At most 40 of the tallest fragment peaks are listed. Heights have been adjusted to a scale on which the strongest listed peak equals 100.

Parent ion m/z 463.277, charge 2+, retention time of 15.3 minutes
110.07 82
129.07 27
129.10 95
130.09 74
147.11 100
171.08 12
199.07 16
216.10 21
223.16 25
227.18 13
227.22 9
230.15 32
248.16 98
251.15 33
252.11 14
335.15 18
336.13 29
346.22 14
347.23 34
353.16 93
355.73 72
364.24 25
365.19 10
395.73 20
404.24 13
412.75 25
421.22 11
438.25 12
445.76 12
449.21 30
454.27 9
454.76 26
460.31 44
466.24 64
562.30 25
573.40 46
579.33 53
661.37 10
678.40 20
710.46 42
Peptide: TNHIIVTK (prob. 0.99)
Modified residues: none; Calculated mass: 924.5393 Da; Share of listed intensity explained: 93%; Backbone bonds with an ion: 7 of 7; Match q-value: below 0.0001; Precursor neutral mass: 924.539 Da; Residues the ladder does not order: none
Peak assignments:
ion	m/z
y_1	147.11
y_2	248.16
y_3	347.23
y_4	460.31
y_5	573.40
y_6	710.46
y_6++	355.73
y_7++	412.75
b_2	216.10
b_3	353.16
b_4	466.24
b_5	579.33
b_6	678.40
y_1-H2O	129.10
y_1-NH3	130.09
y_2-H2O	230.15
y_7-NH3++	404.24
b_2-NH3	199.07
b_3-H2O	335.15
b_3-NH3	336.13
b_4-NH3	449.21
b_5-NH3	562.30
b_6-NH3	661.37
a_4	438.25
precursor-H2O++	454.27
precursor-NH3++	454.76
int HI-CO	223.16
int II	227.18
int HI	251.15
int NH	252.11
int HII	364.24
int NHI	365.19
immonium H	110.07

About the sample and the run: The sample was sourced from Danio rerio. Protease for the digest: trypsin. Dissociation method: HCD.